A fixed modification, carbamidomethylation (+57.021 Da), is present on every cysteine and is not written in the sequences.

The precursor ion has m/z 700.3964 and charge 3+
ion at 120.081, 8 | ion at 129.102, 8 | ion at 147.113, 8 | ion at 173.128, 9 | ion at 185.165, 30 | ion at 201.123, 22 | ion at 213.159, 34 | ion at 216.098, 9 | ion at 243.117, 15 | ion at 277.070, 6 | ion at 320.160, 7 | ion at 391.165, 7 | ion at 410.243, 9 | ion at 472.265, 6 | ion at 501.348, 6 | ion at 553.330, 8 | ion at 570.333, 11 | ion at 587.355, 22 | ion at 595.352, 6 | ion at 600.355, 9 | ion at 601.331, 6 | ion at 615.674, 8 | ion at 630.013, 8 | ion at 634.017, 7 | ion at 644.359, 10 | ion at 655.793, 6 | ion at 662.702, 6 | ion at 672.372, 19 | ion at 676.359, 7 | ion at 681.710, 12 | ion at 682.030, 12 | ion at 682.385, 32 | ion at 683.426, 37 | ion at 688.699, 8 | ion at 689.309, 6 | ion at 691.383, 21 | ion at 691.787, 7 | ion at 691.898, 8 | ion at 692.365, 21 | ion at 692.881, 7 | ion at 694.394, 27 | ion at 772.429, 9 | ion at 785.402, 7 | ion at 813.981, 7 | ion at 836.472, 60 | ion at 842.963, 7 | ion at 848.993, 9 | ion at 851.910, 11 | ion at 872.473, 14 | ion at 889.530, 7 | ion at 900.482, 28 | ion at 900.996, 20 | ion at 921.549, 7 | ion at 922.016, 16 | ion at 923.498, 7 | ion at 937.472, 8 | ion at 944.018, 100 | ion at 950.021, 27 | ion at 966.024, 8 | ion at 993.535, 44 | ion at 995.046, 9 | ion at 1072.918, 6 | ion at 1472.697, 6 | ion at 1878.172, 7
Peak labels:
147.113 y1
836.472 y14^2
900.482 y15^2
944.018 y16^2
993.535 y17^2
662.702 y17^3
213.159 b2
129.102 y1-H2O
410.243 b4-H2O
185.165 a2
694.394 p-H2O^3
120.081 imm F
Call: IVSQPLAFLEEDIREVLK, probability 90%
PTMs: none; Molecular formula: C96H159N23O29; Matched intensity: 39%

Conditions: Sample details: run type: standard. Fragmentation type: HCD. Material: synthetic peptides.